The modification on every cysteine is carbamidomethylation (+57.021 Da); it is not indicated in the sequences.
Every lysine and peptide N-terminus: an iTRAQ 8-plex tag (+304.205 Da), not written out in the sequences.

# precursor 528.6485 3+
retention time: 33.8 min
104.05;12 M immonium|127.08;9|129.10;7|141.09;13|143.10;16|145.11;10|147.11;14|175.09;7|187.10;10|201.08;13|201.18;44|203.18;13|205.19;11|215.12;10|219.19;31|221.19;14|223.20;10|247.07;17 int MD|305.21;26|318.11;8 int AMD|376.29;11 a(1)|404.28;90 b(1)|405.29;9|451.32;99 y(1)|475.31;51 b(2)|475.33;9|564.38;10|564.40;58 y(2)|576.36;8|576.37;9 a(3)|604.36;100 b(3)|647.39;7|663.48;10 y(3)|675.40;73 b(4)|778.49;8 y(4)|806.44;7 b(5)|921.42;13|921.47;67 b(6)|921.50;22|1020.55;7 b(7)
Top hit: VAEAMDVLK (99%)
Mods: only the fixed ones
Error: +1.4 ppm
Share of listed intensity explained: 65%
Bonds covered: 8 of 8
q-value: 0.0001
Order not fixed by the main ion series: none

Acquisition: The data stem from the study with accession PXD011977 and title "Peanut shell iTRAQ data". Source species: Arachis hypogaea. Experimental condition: run type: fraction series; material: shell; extract: high-pH reversed-phase peptide fraction; itraq channels: mixed treatment conditions. Enzyme: trypsin. Instrument for these spectra: TripleTOF 5600.